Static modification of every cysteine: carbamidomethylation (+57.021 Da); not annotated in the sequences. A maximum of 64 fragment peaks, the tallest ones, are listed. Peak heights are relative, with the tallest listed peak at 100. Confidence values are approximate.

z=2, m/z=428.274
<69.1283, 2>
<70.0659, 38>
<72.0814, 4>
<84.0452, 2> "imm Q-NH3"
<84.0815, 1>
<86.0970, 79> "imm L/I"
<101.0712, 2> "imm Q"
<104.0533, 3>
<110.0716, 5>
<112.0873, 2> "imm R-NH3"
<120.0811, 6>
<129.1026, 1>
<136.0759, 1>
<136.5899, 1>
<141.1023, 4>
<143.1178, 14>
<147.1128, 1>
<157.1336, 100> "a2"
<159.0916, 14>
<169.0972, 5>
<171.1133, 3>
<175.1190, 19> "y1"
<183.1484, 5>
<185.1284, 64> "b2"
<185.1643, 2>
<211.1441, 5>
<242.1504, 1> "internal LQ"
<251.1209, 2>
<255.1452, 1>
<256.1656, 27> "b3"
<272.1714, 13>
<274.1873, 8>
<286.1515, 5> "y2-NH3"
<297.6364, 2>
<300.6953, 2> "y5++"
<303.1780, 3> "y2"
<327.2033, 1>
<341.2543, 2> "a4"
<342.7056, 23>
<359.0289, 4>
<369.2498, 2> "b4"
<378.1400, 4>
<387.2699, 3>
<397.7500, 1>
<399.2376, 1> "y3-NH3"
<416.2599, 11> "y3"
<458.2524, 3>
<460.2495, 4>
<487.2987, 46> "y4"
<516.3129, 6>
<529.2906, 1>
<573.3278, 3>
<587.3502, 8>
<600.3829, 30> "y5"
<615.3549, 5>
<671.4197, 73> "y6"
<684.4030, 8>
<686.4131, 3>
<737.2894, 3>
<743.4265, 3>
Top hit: ALAIALQR [0.85]; or ALALALQR [0.15]
The I/L forms fit the peaks equally well.
Modifications: none; Formula: C38H70N12O10; Calculated mass: 854.5338 Da; Matched intensity: 68%; Bond coverage: 6 of 7; Order not shown by the fragments: A1-L2

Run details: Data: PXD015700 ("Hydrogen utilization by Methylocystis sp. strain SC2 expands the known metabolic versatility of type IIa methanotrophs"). Source organism: Methylocystis hydrogenophila. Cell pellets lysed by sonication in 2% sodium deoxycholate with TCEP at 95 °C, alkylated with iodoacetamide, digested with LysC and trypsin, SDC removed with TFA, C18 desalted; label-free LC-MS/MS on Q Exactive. Sample conditions: strain: SC2; material: cells. Digest: trypsin. Data acquired on Q Exactive.